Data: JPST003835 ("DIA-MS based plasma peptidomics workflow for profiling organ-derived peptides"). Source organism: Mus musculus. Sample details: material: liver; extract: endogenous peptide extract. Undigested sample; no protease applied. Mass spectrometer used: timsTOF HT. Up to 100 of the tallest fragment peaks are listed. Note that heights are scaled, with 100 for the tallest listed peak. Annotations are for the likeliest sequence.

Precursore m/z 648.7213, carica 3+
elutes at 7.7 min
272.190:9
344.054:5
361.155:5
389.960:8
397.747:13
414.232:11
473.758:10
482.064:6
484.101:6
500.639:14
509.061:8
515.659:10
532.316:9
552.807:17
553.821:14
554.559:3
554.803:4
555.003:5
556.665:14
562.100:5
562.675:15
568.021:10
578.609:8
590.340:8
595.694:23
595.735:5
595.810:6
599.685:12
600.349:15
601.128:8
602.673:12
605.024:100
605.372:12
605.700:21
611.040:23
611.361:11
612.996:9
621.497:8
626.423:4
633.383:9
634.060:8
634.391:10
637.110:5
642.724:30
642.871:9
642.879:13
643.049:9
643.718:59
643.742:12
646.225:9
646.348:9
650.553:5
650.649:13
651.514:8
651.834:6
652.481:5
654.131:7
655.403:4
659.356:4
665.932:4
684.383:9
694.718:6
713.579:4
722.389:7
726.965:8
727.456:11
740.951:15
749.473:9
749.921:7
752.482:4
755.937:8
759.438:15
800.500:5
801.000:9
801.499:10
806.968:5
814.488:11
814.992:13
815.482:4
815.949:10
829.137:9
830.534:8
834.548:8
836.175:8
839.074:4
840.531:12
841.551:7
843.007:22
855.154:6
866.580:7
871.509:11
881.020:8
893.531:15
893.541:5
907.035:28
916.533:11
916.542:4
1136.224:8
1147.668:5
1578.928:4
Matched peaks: 552.807 is y(9) 2+; 642.724 is precursor-H2O 3+; 643.049 is precursor-NH3 3+; 740.951 is b(12) 2+; 759.438 is y(12) 2+; 814.488 is b(13) 2+; 814.992 is b(13) 2+ isotope; 840.531 is b(7); 843.007 is b(14) 2+; 871.509 is y(14)-NH3 2+; 907.035 is b(15) 2+
Rank 1: GKIKRKELRNKEFGQL
Posterior probability: 90%
Modified residues: none; Formula: C86H150N28O23; Intensity explained: 17%; Bonds covered: 6 of 15; Source protein: Acyl-coenzyme A synthetase ACSM1, mitochondrial (Acsm1, Q91VA0); Location: 558-573